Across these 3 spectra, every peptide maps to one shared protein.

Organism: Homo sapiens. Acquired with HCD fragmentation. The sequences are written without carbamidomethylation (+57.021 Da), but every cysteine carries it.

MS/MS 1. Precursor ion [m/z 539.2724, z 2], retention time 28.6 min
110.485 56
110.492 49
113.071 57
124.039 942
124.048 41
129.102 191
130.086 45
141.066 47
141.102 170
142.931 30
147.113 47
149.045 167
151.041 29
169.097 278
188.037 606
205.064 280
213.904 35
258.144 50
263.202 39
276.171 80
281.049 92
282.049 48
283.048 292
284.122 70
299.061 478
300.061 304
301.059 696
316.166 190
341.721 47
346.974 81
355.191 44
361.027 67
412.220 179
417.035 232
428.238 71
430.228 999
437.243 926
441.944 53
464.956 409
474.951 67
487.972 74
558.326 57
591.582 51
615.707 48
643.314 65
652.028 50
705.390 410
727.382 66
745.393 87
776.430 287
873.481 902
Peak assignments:
| m/z | ion |
|---|---|
| 147.113 | y1 +K |
| 430.228 | y4 +PGE |
| 558.326 | y5 +K |
| 705.390 | y6 +F |
| 776.430 | y7 +A |
| 873.481 | y8 +P |
| 437.243 | y8^2 |
| 205.064 | b2 +GM[+15.9949] |
| 129.102 | y1-18 |
| 130.086 | y1-17 |
| 258.144 | y2-18 |
| 412.220 | y4-18 |
| 428.238 | y8-18^2 |
| 141.066 | b2-64 |
| 284.122 | internal PGE |
| 316.166 | internal PAF |
Putative peptide: GM[+15.9949]PAFKPGEK (99%)

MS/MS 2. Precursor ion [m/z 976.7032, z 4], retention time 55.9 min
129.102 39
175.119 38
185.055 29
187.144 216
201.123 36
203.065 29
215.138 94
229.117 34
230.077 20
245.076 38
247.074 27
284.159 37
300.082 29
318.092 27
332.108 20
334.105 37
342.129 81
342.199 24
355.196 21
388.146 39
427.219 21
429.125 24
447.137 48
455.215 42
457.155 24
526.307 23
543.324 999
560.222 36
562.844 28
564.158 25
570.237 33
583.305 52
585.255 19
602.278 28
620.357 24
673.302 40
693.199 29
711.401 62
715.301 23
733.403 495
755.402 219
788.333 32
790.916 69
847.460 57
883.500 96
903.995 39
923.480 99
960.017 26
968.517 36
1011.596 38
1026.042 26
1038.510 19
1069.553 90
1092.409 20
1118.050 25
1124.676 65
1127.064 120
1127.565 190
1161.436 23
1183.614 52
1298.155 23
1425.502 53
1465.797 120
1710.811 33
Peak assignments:
| m/z | ion |
|---|---|
| 175.119 | y1 +R |
| 543.324 | y5 |
| 755.402 | y7 +PD |
| 883.500 | y8 +K |
| 1011.596 | y9 +K |
| 1124.676 | y10 +L |
| 562.844 | y10^2 |
| 620.357 | y11^2 +D |
| 1465.797 | y13 +PE |
| 733.403 | y13^2 |
| 790.916 | y14^2 +D |
| 847.460 | y15^2 +L |
| 903.995 | y16^2 +L |
| 968.517 | y17^2 +E |
| 1026.042 | y18^2 +D |
| 1069.553 | y19^2 +S |
| 1127.064 | y20^2 +D |
| 1183.614 | y21^2 +I |
| 215.138 | b2 +TL |
| 602.278 | b6 |
| 1092.409 | b10 |
| 1425.502 | b13 +SMD |
| 960.017 | y17-17^2 |
| 1118.050 | y20-18^2 |
| 284.159 | b3-18 |
| 355.196 | b4-18 |
| 585.255 | b6-17 |
| 715.301 | b7-18 |
| 1161.436 | b11-18 |
| 187.144 | a2 |
| 185.055 | internal DS-18 |
| 201.123 | internal LS |
| 203.065 | internal DS |
| 229.117 | internal DL |
| 230.077 | internal ND |
| 245.076 | internal ED |
| 247.074 | internal DM |
| 300.082 | internal DDS-18 |
| 318.092 | internal DDS |
| 332.108 | internal SDE |
| 334.105 | internal DSM |
| 342.129 | internal DPE |
| 342.199 | internal DLI |
| 388.146 | internal SAND |
| 447.137 | internal EDDS |
| 455.215 | internal LDPE |
| 457.155 | internal DPED |
| 583.305 | internal PEDLK |
| 711.401 | internal PEDLKK |
| 1127.565 | y20^2 isotope |
Putative peptide: TLSANDMEDDSMDLIDSDELLDPEDLKKPDPASLR (99%)

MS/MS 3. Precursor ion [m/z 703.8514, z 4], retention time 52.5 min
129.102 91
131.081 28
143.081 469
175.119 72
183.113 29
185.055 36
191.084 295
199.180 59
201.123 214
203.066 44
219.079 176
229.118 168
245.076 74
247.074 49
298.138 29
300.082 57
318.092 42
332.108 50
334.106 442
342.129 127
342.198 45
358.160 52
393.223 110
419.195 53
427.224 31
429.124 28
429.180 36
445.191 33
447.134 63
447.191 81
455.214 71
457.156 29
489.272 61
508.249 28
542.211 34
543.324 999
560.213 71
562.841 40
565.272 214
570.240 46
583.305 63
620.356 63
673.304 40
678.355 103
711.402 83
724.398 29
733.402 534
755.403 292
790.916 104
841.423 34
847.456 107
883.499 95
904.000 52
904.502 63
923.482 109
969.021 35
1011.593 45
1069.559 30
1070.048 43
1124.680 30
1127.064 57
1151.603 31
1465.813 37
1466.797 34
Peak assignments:
| m/z | ion |
|---|---|
| 175.119 | y1 +R |
| 543.324 | y5 |
| 755.403 | y7 +PD |
| 883.499 | y8 +K |
| 1011.593 | y9 +K |
| 1124.680 | y10 +L |
| 562.841 | y10^2 |
| 620.356 | y11^2 +D |
| 733.402 | y13^2 +PE |
| 489.272 | y13^3 |
| 790.916 | y14^2 +D |
| 847.456 | y15^2 +L |
| 904.000 | y16^2 +L |
| 1069.559 | y19^2 +SDE |
| 1127.064 | y20^2 +D |
| 219.079 | b2 +SM |
| 334.106 | b3 +D |
| 447.191 | b4 +L |
| 724.398 | y13-18^2 |
| 429.180 | b4-18 |
| 191.084 | a2 |
| 419.195 | a4 |
| 183.113 | internal SL-18 |
| 185.055 | internal DS-18 |
| 201.123 | internal SL |
| 203.066 | internal DS |
| 229.118 | internal DL |
| 245.076 | internal DE |
| 247.074 | internal MD |
| 300.082 | internal DSD-18 |
| 318.092 | internal DSD |
| 332.108 | internal SDE |
| 342.129 | internal DPE |
| 358.160 | internal DEL |
| 445.191 | internal SDEL |
| 447.134 | internal DSDE |
| 455.214 | internal LDPE |
| 457.156 | internal DPED |
| 583.305 | internal PEDLK |
| 711.402 | internal PEDLKK |
| 904.502 | y16^2 isotope |
Putative peptide: SMDLIDSDELLDPEDLKKPDPASLR (99%)

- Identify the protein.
  Anamorsin (CIAPIN1, Q6FI81).

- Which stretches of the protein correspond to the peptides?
  TLSANDMEDDSMDLIDSDELLDPEDLKKPDPASLR (199-233), SMDLIDSDELLDPEDLKKPDPASLR (209-233), GMPAFKPGEK (292-301).

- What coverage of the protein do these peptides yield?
  Coverage: 45 of 312 residues, 14%.